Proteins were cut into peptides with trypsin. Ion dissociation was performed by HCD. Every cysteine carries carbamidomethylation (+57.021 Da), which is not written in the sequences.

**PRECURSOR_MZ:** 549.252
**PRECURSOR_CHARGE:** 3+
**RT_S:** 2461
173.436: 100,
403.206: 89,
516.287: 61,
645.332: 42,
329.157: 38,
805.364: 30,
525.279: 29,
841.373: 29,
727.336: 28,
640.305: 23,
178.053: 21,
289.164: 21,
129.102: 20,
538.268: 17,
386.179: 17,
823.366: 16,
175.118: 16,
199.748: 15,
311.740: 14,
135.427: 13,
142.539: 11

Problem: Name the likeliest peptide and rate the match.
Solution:
1. DGRPVN[Deamidated]SNCEINNR (98%)

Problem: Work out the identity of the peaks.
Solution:
y3 403.206
y4 516.287
y5 645.332
b3 329.157
y6 805.364
b5 525.279
b8 841.373
b7 727.336
b6 640.305
y2 289.164
y3-17 386.179
b8-18 823.366
y1 175.118

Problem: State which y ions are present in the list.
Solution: y1, y2, y3, y4, y5 and y6.

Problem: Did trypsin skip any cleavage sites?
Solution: No.